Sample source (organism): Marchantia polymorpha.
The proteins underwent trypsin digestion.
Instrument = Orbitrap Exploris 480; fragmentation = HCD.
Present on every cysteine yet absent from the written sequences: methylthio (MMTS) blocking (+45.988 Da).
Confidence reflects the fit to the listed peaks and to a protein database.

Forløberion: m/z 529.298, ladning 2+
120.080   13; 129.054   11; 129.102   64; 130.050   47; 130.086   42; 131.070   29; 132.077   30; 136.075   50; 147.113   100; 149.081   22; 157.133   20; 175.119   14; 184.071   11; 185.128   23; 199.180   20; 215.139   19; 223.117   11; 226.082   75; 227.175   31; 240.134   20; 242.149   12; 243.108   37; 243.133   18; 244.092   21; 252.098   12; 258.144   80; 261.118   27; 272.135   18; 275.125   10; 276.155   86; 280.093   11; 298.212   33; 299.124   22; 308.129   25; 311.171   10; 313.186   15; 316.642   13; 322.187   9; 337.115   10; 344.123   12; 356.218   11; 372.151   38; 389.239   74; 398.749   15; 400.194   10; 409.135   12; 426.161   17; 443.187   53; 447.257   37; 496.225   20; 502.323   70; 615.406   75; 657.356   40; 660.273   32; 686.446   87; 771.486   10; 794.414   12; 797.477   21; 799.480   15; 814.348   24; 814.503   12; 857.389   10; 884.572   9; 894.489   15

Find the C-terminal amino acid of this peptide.
Lysine (K)

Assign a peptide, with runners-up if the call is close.
(+42.01)-SNQALLIEK
Posterior probability: 99%

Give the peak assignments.
129.102 is y1-H2O; 130.050 is b1; 130.086 is y1-NH3; 147.113 is y1; 157.133 is internal AL-CO; 185.128 is internal AL; 199.180 is internal LL-CO; 215.139 is internal IE-CO; 226.082 is b2-H2O; 227.175 is internal LL; 243.108 is internal NQ; 243.133 is internal IE; 244.092 is b2; 258.144 is y2-H2O; 276.155 is y2; 298.212 is internal ALL; 313.186 is internal QAL; 356.218 is internal LIE; 372.151 is b3; 389.239 is y3; 398.749 is y7-H2O++; 426.161 is b4-NH3; 443.187 is b4; 502.323 is y4; 615.406 is y5; 686.446 is y6; 797.477 is y7-NH3; 814.503 is y7